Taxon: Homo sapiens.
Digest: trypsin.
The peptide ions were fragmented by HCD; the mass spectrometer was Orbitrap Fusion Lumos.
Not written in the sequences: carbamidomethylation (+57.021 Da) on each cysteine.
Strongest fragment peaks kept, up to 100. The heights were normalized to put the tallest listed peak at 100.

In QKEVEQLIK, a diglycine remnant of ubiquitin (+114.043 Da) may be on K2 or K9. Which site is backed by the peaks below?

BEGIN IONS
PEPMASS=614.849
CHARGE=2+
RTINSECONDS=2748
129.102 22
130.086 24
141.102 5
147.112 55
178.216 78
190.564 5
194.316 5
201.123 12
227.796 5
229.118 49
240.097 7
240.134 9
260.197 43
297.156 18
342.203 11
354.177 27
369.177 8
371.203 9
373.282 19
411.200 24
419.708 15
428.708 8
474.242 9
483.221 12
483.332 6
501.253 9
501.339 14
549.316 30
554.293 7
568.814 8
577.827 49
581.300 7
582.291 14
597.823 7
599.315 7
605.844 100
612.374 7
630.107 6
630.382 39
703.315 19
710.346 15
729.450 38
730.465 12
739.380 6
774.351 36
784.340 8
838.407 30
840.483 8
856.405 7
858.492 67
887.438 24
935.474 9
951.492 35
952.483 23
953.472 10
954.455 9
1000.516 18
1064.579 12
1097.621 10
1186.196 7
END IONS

The position is K2, as in QK[GG]EVEQLIK. What is seen for y1 at 147.112, y2 at 260.197 and y7 at 858.492 fits K2 and does not fit K9.

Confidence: near certain
Assignments:
m/z 605.844: p-H2O(2+)
m/z 858.492: y7
m/z 147.112: y1
m/z 260.197: y2
m/z 630.382: y5
m/z 729.450: y6
m/z 951.492: b7-H2O
m/z 838.407: b6-H2O
m/z 354.177: b2-NH3
m/z 130.086: y1-NH3
m/z 129.102: y1-H2O
m/z 373.282: y3
m/z 710.346: b5-H2O
m/z 419.708: b6-H2O(2+)
m/z 582.291: b4-NH3
m/z 501.339: y4
m/z 1064.579: b8-H2O
m/z 483.221: b3-NH3
m/z 371.203: b2
m/z 428.708: b6(2+)
m/z 840.483: y7-H2O
m/z 599.315: b4
m/z 581.300: b4-H2O
m/z 612.374: y5-H2O
m/z 483.332: y4-H2O
Apparently also in the isolation window: VEIIANDQGNR/2 at m/z 614.82, with b2 229.118, b3 342.203, y4 474.242, y6 703.315, y7 774.351, y8 887.438, y9 1000.516